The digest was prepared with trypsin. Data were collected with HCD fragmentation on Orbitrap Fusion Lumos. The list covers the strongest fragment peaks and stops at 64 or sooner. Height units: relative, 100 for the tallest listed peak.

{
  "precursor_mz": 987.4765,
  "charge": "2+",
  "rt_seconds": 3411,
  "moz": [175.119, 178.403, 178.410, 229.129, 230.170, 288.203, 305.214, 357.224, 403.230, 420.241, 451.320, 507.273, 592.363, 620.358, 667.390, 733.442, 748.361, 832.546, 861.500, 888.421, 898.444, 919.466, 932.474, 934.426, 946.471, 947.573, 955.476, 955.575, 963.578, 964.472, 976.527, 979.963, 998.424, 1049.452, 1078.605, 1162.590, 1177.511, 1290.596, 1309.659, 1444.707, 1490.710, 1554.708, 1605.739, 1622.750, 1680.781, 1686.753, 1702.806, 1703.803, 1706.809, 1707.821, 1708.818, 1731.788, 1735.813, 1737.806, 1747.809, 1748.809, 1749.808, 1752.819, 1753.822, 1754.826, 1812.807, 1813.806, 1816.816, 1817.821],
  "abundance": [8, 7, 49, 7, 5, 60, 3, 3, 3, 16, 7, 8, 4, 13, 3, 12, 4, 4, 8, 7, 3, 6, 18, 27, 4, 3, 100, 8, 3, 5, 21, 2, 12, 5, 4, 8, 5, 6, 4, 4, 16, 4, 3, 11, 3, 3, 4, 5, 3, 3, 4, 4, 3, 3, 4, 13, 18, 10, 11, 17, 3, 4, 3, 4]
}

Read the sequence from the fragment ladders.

From precursor m/z 987.4765 and charge 2+, the neutral mass comes to 1972.938 Da.

The y series goes from the C-terminus, and its starting value is water plus a proton (19.018):
y1 175.119: +156.101 = R
y2 288.203: +113.084 = L/I
y3 403.230: +115.027 = D
y ion 998.424: +595.194 = unidentified residues
y ion 1554.708: +556.284 = unidentified residues
Difference between MH+ and the last y ion: 419.24 = D with the terminal +304.21

b series | from N-terminus | start H+ (1.007):
b1 420.241: +419.234 = D with the terminal +304.21
b2 507.273: +87.032 = S
b3 620.358: +113.085 = L/I
b4 733.442: +113.084 = L/I
b5 861.500: +128.058 = Q
b6 976.527: +115.027 = D
b ion 1162.590: +186.063 = perhaps W, or A + D, or E + G (order unknown)
b ion 1309.659: +147.069 = F
b ion 1686.753: +377.094 = unidentified residues
Step from the final b ion to the whole peptide (MH+ - H2O): 269.18 = perhaps L/I + R (order unknown)

b 1309.659 plus y 403.230 differs from the neutral mass plus two protons by 262.06 = perhaps D + M(+15.99), or M + M (order unknown)

Sequence with mass gaps: (tmtpro)-DSLLQD[186.063]F[262.06]DLR. Any L could be I.

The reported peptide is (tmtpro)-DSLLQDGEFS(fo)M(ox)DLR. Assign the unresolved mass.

Gap 186.063 -> GE (186.064)
Gap 262.06 -> S(fo)M(ox) (262.062)
Its calculated mass is 1972.937 Da, and the precursor gives 1972.938.

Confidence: 0.90
Peak identities:
y(1)	175.119
y(2)	288.203
y(3)	403.230
y(8)	998.424
y(13)	1554.708
b(1)	420.241
b(2)	507.273
b(3)	620.358
b(4)	733.442
b(5)	861.500
b(6)	976.527
b(8)	1162.590
b(9)	1309.659
b(12)	1686.753
y(6)-CH4SO	748.361
y(8)-CH4SO	934.426
y(9)-CH4SO	1049.452
y(10)-CH4SO	1177.511
y(11)-CH4SO	1290.596
y(13)-CH4SO	1490.710
b(12)-CH4SO	1622.750
a(3)	592.363
precursor-CH4SO²⁺	955.476
whole tag	305.214